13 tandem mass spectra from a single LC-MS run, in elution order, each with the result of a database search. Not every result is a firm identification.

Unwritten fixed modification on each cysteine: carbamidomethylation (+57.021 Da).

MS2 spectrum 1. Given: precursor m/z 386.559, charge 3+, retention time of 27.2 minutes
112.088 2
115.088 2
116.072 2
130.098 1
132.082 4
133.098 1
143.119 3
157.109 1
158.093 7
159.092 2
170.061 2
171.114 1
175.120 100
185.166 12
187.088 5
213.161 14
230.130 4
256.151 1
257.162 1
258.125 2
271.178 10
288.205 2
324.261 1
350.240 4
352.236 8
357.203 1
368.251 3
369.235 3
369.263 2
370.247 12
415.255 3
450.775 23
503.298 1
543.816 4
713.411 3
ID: AWAVARLSQR
Match confidence: 98%
Chemical formula: C51H84N18O13
Calculated monoisotopic mass: 1156.6465 Da
Explained intensity: 63%
Neutral mass: 1156.655 Da
Marked peaks: {"175.12": "y1", "503.30": "y4", "415.26": "y7 2+", "450.78": "y8 2+", "543.82": "y9 2+", "258.13": "b2", "157.11": "y1-H2O", "158.09": "y1-NH3", "713.41": "y6-NH3", "230.13": "a2", "143.12": "int AV-CO", "171.11": "int AV", "112.09": "imm(R-NH3)", "159.09": "imm(W)"}

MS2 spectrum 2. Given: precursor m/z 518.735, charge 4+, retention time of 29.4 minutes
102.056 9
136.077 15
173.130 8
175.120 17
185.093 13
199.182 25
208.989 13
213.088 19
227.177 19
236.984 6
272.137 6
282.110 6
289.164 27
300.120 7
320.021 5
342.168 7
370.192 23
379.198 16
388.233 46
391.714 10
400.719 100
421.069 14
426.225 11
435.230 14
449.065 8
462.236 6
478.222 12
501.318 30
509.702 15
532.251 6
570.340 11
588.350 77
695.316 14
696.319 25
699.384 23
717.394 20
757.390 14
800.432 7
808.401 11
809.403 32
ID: not identified
Neutral mass: 2070.911 Da

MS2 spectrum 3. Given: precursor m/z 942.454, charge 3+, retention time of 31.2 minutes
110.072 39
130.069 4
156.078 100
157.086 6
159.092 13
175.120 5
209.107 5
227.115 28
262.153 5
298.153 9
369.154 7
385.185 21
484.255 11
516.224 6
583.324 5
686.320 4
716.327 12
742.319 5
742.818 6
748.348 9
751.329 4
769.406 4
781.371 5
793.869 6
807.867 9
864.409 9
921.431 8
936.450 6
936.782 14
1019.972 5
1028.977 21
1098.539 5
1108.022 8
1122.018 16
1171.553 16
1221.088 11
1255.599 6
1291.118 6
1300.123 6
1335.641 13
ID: not identified
Neutral mass: 2824.340 Da

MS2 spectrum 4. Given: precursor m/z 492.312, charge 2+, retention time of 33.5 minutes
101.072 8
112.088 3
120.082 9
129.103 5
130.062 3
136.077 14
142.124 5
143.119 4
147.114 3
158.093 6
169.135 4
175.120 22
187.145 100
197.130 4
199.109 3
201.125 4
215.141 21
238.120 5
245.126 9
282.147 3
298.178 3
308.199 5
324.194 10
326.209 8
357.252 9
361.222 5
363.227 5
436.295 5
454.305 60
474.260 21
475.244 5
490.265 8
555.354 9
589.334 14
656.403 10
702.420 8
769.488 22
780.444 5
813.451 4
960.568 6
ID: unknown
Neutral mass: 982.609 Da

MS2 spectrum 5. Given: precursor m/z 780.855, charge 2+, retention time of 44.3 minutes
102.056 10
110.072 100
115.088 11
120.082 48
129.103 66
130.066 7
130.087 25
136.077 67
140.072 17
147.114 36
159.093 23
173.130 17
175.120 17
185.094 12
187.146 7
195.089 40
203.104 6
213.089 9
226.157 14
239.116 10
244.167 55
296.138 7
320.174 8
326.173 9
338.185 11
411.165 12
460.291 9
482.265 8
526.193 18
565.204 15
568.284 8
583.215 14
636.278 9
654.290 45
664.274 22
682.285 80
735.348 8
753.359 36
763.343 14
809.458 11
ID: HGTDDGVVWM(+15.99)NWK
Match confidence: 99%
Chemical formula: C69H97N19O21S
Calculated monoisotopic mass: 1559.6827 Da
Explained intensity: 55%
Neutral mass: 1559.695 Da
Marked peaks: {"147.11": "y1", "195.09": "b2", "296.14": "b3", "411.17": "b4", "526.19": "b5", "583.22": "b6", "682.29": "b7", "129.10": "y1-H2O", "130.09": "y1-NH3", "565.20": "b6-H2O", "664.27": "b7-H2O", "763.34": "b8-H2O", "654.29": "a7", "110.07": "imm(H)", "159.09": "imm(W)"}

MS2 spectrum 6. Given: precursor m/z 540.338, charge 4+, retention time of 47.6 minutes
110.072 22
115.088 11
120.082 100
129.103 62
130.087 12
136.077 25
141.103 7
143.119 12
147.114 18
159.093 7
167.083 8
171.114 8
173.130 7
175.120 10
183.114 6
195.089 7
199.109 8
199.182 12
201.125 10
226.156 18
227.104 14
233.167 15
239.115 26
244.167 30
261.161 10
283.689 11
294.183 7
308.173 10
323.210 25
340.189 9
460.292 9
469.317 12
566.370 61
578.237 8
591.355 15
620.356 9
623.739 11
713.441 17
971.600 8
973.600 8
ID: GLHLQALKPTKPGLLPSLFK
Match confidence: 90%
Chemical formula: C103H172N26O24
Calculated monoisotopic mass: 2157.3038 Da
Explained intensity: 41%
Neutral mass: 2157.323 Da
Marked peaks: {"147.11": "y1", "294.18": "y2", "591.36": "y5", "971.60": "y9", "171.11": "b2", "308.17": "b3", "620.36": "b6", "129.10": "y1-H2O", "130.09": "y1-NH3", "143.12": "a2", "110.07": "imm(H)", "120.08": "imm(F)"}

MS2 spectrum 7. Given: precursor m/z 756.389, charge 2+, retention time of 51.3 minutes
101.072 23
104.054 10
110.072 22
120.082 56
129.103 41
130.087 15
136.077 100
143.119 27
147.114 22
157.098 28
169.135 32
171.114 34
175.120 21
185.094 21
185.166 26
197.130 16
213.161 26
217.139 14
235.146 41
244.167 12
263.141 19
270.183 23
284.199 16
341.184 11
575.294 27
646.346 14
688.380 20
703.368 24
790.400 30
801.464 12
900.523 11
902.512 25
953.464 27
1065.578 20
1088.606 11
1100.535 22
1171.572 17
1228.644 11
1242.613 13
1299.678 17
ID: GIVAAFYSGPSLSDK
Match confidence: 99%
Chemical formula: C69H106N16O22
Calculated monoisotopic mass: 1510.7668 Da
Explained intensity: 54%
Neutral mass: 1510.763 Da
Marked peaks: {"147.11": "y1", "646.35": "y6", "703.37": "y7", "790.40": "y8", "953.46": "y9", "1100.54": "y10", "1171.57": "y11", "1242.61": "y12", "171.11": "b2", "270.18": "b3", "129.10": "y1-H2O", "130.09": "y1-NH3", "143.12": "a2", "157.10": "int PS-CO", "185.09": "int PS", "120.08": "imm(F)", "136.08": "imm(Y)"}
Likely co-fragmented peptide: LVAYYTLIGASGQR, 2+, precursor 756.42. Ions: y1 175.12, b2 213.16, b3 284.20, y6 575.29, y7 688.38, y8 801.46, y9 902.51, y10 1065.58, y11 1228.64, y12 1299.68

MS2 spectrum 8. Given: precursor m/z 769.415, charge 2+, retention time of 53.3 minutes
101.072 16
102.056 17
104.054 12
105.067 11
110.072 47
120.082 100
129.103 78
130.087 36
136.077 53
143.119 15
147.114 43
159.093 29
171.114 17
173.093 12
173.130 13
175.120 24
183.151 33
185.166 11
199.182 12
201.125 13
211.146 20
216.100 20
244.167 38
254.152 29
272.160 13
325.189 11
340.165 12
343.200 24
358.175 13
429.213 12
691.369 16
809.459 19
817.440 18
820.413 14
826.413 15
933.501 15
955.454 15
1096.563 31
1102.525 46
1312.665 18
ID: ATVAVYLESLQDTK
Match confidence: 99%
Chemical formula: C68H112N16O24
Calculated monoisotopic mass: 1536.8035 Da
Explained intensity: 45%
Neutral mass: 1536.815 Da
Marked peaks: {"147.11": "y1", "691.37": "y6", "820.41": "y7", "933.50": "y8", "1096.56": "y9", "173.09": "b2", "272.16": "b3", "343.20": "b4", "129.10": "y1-H2O", "130.09": "y1-NH3", "254.15": "b3-H2O", "325.19": "b4-H2O", "244.17": "a3", "101.07": "imm(Q)", "102.06": "imm(E)", "136.08": "imm(Y)"}

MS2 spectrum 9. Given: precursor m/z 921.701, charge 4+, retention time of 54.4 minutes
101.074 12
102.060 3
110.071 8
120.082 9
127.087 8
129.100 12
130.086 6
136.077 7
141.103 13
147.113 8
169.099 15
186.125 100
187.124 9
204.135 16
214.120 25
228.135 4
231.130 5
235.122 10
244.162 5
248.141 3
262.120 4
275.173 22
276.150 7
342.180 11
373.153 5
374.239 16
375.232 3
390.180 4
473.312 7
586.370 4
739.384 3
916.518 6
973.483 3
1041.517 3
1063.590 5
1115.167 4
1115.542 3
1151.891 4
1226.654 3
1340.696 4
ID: NVQFNYPHTSVTDVTQNNFHNYFGGSEIVVAGK
Match confidence: 90%
Chemical formula: C165H239N45O52
Calculated monoisotopic mass: 3682.7441 Da
Explained intensity: 71%
Neutral mass: 3682.775 Da
Marked peaks: {"147.11": "y1", "204.14": "y2", "275.17": "y3", "374.24": "y4", "473.31": "y5", "916.52": "y10", "1063.59": "y11", "1226.65": "y12", "1340.70": "y13", "739.38": "y14 2+", "1041.52": "y19 2+", "973.48": "y27 3+", "214.12": "b2", "342.18": "b3", "130.09": "y1-NH3", "186.13": "a2", "228.14": "int VQ", "235.12": "int PH", "262.12": "int FN", "390.18": "int QFN", "110.07": "imm(H)", "120.08": "imm(F)", "136.08": "imm(Y)"}

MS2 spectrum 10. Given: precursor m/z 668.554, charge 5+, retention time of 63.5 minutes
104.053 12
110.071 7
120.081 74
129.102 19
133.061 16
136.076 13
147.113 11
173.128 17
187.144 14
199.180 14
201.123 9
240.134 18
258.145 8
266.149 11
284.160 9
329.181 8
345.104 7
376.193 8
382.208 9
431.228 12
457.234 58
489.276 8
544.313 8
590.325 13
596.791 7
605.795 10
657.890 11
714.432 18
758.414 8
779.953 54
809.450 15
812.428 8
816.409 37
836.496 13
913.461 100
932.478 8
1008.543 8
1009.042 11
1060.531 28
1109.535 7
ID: no confident match
Neutral mass: 3337.734 Da
Some peaks fit a peptide that may have been co-isolated: GTVAAPSVFIFPPSDEQLK, 3+, precursor 668.35. Ions: y1 147.11, b3 258.15, b4 329.18, y7 816.41, y8 913.46, y9 1060.53

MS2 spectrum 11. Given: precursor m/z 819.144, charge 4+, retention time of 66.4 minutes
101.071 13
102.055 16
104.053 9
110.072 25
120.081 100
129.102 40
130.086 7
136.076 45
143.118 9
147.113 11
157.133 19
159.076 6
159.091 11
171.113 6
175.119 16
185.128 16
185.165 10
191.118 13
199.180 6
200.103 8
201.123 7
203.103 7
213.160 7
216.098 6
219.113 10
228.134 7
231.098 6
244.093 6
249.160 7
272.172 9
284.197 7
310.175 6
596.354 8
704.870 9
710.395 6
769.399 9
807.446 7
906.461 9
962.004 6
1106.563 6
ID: LNTDIAGLASAIDMSTNYNSDSLHFSNVFR
Match confidence: 60%
Neutral mass: 3272.547 Da
Marked peaks: {"175.12": "y1", "769.40": "y6", "906.46": "y7", "228.13": "b2", "143.12": "int GL-CO", "157.13": "int IA-CO", "159.08": "int AS", "171.11": "int GL", "185.13": "int IA", "201.12": "int SL", "216.10": "int NT", "104.05": "imm(M)", "110.07": "imm(H)", "120.08": "imm(F)", "136.08": "imm(Y)"}

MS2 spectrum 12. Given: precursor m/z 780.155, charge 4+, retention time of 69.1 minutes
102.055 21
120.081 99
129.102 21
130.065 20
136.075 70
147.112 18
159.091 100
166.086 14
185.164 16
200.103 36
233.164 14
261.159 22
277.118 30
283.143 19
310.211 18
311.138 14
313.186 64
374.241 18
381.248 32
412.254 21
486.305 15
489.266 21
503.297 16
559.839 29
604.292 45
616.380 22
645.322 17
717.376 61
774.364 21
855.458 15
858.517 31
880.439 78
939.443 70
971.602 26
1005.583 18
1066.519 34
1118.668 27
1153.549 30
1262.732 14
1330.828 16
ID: RKLEFALLFLVFDENESWYLDDNIK
Match confidence: 99%
Chemical formula: C147H217N33O42
Calculated monoisotopic mass: 3116.5859 Da
Explained intensity: 67%
Neutral mass: 3116.591 Da
Marked peaks: {"147.11": "y1", "374.24": "y3", "489.27": "y4", "604.29": "y5", "717.38": "y6", "880.44": "y7", "1066.52": "y8", "1153.55": "y9", "858.52": "b7", "971.60": "b8", "486.31": "b8 2+", "1118.67": "b9", "559.84": "b9 2+", "616.38": "b10 2+", "1330.83": "b11", "129.10": "y1-H2O", "233.16": "int LF-CO", "261.16": "int LF", "277.12": "int EF", "102.06": "imm(E)", "120.08": "imm(F)", "136.08": "imm(Y)", "159.09": "imm(W)"}

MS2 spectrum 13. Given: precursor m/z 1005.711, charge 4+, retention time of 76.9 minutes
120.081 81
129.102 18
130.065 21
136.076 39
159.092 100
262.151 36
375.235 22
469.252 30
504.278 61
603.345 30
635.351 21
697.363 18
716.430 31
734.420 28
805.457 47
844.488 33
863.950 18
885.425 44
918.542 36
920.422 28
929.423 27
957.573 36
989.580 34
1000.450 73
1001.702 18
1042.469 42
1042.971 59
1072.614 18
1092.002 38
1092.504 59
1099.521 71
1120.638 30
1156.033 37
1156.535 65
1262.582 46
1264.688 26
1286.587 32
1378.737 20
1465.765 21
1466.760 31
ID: none found
Neutral mass: 4018.815 Da
Some peaks fit a peptide that may have been co-isolated: VVHAVEVALATFNAESNGSYLQLVEISR, 3+, precursor 1006.19. Ions: y2 262.15, y3 375.24, y4 504.28, y5 603.35, b6 635.35, y6 716.43, b7 734.42, b8 805.46, y7 844.49, b9 918.54, y8 957.57, b10 989.58, y9 1120.64, y11 1264.69, y12 1378.74, y13 1465.77

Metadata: Species in the dataset: Homo sapiens and Mycobacterium tuberculosis H37Rv. EBC lyophilised; 35 µg protein in 5% SDS, TCEP/chloroacetamide, S-Trap trypsin digestion; nanoLC C18 50 cm, 60 min gradient, Q Exactive HF-X DDA top12 HCD; Mascot search against human and M. tuberculosis H37Rv. The sample: material: exhaled breath condensate; extract: total protein, trypsin digest. The peptides result from digestion with trypsin. Tandem mass spectra were obtained on Q Exactive HF-X.